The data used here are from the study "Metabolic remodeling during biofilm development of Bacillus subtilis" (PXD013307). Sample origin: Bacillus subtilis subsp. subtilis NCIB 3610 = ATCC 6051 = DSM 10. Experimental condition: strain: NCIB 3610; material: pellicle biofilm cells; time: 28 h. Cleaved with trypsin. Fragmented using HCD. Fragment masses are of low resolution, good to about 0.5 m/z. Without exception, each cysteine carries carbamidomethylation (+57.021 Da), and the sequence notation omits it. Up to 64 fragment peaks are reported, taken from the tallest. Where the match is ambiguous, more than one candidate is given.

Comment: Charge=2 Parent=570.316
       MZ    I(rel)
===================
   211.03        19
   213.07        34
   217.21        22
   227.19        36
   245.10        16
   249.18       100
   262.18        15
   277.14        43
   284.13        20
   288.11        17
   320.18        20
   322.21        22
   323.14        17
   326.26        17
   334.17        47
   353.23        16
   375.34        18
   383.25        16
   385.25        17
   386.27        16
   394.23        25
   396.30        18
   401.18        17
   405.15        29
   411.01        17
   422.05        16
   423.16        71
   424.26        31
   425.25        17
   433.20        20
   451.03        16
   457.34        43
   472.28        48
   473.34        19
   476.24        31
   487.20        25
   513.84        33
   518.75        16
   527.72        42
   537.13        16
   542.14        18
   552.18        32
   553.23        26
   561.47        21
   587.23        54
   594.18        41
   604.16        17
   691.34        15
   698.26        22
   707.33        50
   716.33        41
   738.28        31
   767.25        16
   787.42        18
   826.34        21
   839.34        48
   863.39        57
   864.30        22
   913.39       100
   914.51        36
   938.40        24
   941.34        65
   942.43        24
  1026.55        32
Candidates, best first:
* LYGVIGNPIGH (prob. 99%)
Mods: none
Elemental formula: C53H82N14O14
Calculated mass: 1138.6135 Da
Explained intensity: 33%
Bond coverage: 9 of 10
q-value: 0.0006
Observed mass: 1138.617 Da
Termini: one end was not made by the enzyme
Marked peaks: y(2) (213.07) | a(2) (249.18) | b(2) (277.14) | y(3) (326.26) | b(3) (334.17) | y(4)-H2O or a(4) (405.15) | y(4) (423.16) | b(4) (433.20) | y(10) 2+ (513.84) | y(5) (537.13) | prec-H2O 2+ (561.47) | y(6) (594.18) | y(7) (707.33) | y(9) (863.39) | y(9) M+1 (864.30) | y(10) (1026.55)